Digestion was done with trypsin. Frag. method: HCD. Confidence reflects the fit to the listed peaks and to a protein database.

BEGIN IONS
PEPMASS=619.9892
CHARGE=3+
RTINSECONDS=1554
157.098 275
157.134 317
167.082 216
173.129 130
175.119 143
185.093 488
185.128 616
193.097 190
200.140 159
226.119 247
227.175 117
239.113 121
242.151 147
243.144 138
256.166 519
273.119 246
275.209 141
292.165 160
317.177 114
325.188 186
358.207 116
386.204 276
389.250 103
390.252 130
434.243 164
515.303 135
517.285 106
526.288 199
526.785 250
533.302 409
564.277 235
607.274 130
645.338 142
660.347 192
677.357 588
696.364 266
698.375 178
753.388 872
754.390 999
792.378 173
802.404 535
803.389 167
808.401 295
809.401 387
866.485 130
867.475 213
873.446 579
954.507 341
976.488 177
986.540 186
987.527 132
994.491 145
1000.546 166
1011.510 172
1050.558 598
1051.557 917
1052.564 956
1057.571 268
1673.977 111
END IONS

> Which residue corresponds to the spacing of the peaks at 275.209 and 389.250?
The residue mass of asparagine (N) is 114.043, which matches the gap of 114.041.

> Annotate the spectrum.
{"y2": 275.209, "y3": 389.250, "y5": 533.302, "y6": 696.364, "y7": 753.388, "y10": 1050.558, "b2": 292.165, "b5": 564.277, "b6": 677.357, "b7": 808.401, "b15 2+": 792.378, "int. GTN": 273.119, "int. GTNL": 386.204}

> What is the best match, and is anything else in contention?
YKGTNLMPSIGYGSNKK 0.99

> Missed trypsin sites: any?
After K2 and K16; 2 in total.

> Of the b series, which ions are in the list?
b2, b5, b6, b7 and b15.

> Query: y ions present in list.
y2, y3, y5, y6, y7 and y10.